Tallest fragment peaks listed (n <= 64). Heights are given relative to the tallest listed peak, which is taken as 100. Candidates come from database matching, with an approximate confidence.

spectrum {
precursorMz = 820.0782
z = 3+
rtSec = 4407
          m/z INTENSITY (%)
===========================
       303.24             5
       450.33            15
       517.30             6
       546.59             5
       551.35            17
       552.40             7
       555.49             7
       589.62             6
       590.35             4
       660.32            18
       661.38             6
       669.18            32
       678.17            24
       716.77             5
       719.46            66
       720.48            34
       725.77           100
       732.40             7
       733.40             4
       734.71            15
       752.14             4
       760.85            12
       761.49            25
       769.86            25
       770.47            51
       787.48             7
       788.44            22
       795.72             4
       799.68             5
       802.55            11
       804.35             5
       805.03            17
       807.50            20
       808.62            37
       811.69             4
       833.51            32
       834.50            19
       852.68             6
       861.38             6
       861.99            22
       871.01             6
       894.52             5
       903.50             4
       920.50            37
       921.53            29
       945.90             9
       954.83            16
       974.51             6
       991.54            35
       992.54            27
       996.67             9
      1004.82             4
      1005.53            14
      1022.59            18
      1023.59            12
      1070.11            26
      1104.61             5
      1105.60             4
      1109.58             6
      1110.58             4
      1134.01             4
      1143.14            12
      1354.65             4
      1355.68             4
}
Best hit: [TMT6plex]-GAGSSAFSQSSGTLASNPATFQR
Reliability: 99%
Also possible: n/a
Mods: a TMT 6/10/11-plex tag on the N-terminus
Formula: C101[13C]4H165N30[15N]O37
Calculated mass: 2457.2087 Da
Protein match: Decreased expression in renal and prostate cancer protein (DERPC, P0CG12)
Position in protein: 365-387
Peak labels:
- 303.24: y(2)
- 450.33: y(3)
- 551.35: y(4)
- 719.46: y(6)
- 833.51: y(7)
- 920.50: y(8)
- 991.54: y(9)
- 1104.61: y(10)
- 660.32: b(6)
- 807.50: b(7)
- 894.52: b(8)
- 1109.58: b(10)
- 1354.65: b(13)
- 678.17: b(13)++
- 734.71: b(14)++
- 769.86: b(15)++
- 954.83: b(19)++
- 903.50: y(8)-NH3
- 974.51: y(9)-NH3
- 669.18: b(13)-H2O++
- 725.77: b(14)-H2O++
- 760.85: b(15)-H2O++
- 1022.59: b(9) or y(20)++
- 552.40: y(4) M+1
- 661.38: b(6) M+1
- 720.48: y(6) M+1
- 834.50: y(7) M+1
- 992.54: y(9) M+1
- 1105.60: y(10) M+1
- 1110.58: b(10) M+1
- 1355.68: b(13) M+1

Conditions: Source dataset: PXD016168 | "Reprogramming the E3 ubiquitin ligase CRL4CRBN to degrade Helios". Sample origin: Homo sapiens. Sample conditions: run type: fraction series; strain: Jurkat; material: cells; health: T-cell acute lymphoblastic leukemia cell line; time: 4 hours; tmt channels: vehicle (DMSO) x3, ALV1 1 µM, ALV2 1 µM; fraction: 9. Digestion: trypsin. Precursors were fragmented using CID; instrument: Orbitrap Fusion Lumos. MS2 resolution: low (0.5 m/z tolerance).